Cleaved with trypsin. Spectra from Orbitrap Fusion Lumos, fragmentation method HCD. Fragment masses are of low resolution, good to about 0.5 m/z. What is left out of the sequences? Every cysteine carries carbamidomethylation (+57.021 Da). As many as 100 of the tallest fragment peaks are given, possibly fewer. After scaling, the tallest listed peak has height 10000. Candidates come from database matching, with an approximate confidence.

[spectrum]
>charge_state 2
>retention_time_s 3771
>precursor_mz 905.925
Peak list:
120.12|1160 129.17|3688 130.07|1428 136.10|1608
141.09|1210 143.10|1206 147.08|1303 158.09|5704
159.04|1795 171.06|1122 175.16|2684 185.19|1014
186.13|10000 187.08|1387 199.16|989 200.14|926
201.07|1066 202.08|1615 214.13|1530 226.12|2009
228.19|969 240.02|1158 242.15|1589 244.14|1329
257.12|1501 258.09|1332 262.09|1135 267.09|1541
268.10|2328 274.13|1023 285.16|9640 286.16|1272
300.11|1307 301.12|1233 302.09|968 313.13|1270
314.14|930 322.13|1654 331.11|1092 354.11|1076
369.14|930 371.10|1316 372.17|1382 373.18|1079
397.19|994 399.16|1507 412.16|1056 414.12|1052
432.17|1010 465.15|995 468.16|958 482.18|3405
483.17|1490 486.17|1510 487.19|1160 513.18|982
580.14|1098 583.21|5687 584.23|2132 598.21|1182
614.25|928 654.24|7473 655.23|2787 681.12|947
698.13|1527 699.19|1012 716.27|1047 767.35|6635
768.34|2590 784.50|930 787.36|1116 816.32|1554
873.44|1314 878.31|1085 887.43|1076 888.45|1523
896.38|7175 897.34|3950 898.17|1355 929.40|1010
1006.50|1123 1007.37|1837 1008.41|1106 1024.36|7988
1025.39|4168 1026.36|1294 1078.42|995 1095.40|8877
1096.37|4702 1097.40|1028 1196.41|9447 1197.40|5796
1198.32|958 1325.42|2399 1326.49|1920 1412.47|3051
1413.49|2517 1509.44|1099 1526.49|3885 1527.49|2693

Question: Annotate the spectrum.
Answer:
| m/z | ion |
|---|---|
| 175.16 | y1 |
| 322.13 | y2 |
| 482.18 | y3 |
| 583.21 | y4 |
| 654.24 | y5 |
| 767.35 | y6 |
| 896.38 | y7 |
| 1024.36 | y8 |
| 1095.40 | y9 |
| 1196.41 | y10 |
| 1325.42 | y11 |
| 1412.47 | y12 |
| 1526.49 | y13 |
| 186.13 | b2 |
| 285.16 | b3 |
| 399.16 | b4 |
| 486.17 | b5 |
| 716.27 | b7 |
| 787.36 | b8 |
| 465.15 | y3-NH3 |
| 878.31 | y7-H2O |
| 1007.37 | y8-NH3 |
| 1078.42 | y9-NH3 |
| 267.09 | b3-H2O |
| 268.10 | b3-NH3 |
| 468.16 | b5-H2O |
| 598.21 | b6-NH3 |
| 158.09 | a2 |
| 257.12 | a3 |
| 371.10 | a4 |
| 120.12 | immonium F |
| 483.17 | y3 13C |
| 584.23 | y4 13C |
| 655.23 | y5 13C |
| 768.34 | y6 13C |
| 1008.41 | y8-NH3 13C |
| 1025.39 | y8 13C |
| 1096.37 | y9 13C |
| 1197.40 | y10 13C |
| 1326.49 | y11 13C |
| 1413.49 | y12 13C |
| 1527.49 | y13 13C |

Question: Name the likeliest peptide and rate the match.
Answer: NAVNSETAQELATCFR
Probability correct: 99%
Also possible: none

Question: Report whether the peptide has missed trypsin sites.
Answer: Missed cleavages: none.